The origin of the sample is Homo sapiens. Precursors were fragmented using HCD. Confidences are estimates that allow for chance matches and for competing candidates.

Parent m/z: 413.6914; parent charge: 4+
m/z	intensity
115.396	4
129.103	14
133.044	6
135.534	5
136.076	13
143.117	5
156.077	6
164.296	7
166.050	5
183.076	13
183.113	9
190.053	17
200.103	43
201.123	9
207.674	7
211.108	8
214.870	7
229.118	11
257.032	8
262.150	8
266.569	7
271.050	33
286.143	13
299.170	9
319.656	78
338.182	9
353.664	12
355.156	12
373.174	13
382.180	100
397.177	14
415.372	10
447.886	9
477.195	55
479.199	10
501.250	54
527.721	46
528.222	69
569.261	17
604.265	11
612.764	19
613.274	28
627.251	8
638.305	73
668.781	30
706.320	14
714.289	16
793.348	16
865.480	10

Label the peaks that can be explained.
Imm-C(cam)	133.044
y1	156.077
b2-17	183.076
b2	200.103
b3	299.170
y5(2+)	353.664
y6(2+)	397.177
y7(2+)	477.195
y8(2+)	527.721
y4	569.261
y10-17(2+)	604.265
y10(2+)	612.764
y11-17(2+)	668.781
y5	706.320
y6	793.348

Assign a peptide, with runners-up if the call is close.
1) AQVEGLTC[Carbamidomethyl]SHC[Carbamidomethyl]RPH, 99%